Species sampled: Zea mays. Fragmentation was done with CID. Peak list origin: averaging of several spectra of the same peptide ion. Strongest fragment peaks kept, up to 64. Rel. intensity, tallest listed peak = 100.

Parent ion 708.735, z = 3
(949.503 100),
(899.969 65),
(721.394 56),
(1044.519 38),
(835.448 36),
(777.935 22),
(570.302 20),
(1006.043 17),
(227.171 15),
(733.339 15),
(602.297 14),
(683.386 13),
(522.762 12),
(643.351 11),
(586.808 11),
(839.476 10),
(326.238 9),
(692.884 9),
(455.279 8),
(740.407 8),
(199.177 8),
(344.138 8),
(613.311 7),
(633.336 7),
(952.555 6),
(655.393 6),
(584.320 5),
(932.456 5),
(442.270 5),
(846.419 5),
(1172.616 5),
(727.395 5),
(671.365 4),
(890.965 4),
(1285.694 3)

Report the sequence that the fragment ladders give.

Since the precursor at m/z 708.735 has charge 3+, its neutral mass is 2123.183 Da.

y-ion ladder, read starting at the C-terminus, from H2O plus a proton (19.018):
y(n) 442.270: +423.252 = a gap, not read here
y(n) 602.297: +160.027 = possibly C + G
y(n) 733.339: +131.042 = M
y(n) 846.419: +113.080 = L/I
y(n) 1044.519: +198.100 = possibly P + T
y(n) 1172.616: +128.097 = K
y(n) 1285.694: +113.078 = L/I
MH+ - last y ion: 838.50 = a gap, not read here

b series | from N-terminus | start H+ (1.007):
b2 227.171: +226.164 = tentatively L/I + L/I
b3 326.238: +99.067 = V
b4 455.279: +129.041 = E
b5 570.302: +115.023 = D
b6 683.386: +113.084 = L/I
b7 740.407: +57.021 = G
b8 839.476: +99.069 = V
b9 952.555: +113.079 = L/I

That gives <226.164>VEDLGVLK<198.100>LM<160.027><423.252>; these steps do not settle the rest. Leu and Ile weigh the same, so both are written L.

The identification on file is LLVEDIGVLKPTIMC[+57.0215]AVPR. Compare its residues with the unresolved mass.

226.164 = LL (calculated 226.168)
198.100 = PT (calculated 198.100)
160.027 = C[+57.0215] (calculated 160.031)
423.252 = AVPR (calculated 423.259)
Peptide mass: 2123.185 Da (calculated).

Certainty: 0.99
Marked peaks: 949.503: y(17)^2+; 899.969: y(16)^2+; 721.394: y(13)^2+; 1044.519: y(9); 835.448: y(15)^2+; 777.935: y(14)^2+; 570.302: b(5); 1006.043: y(18)^2+; 227.171: b(2); 733.339: y(6); 602.297: y(5); 683.386: b(6); 522.762: y(9)^2+; 643.351: y(11)^2+; 586.808: y(10)^2+; 839.476: b(8); 326.238: b(3); 692.884: y(12)^2+; 455.279: b(4); 740.407: b(7); 199.177: a(2); 344.138: internal-VED; 633.336: y(17)^3+; 952.555: b(9); 655.393: a(6); 442.270: y(4); 846.419: y(7); 1172.616: y(10); 890.965: y(16)-H2O^2+; 1285.694: y(11)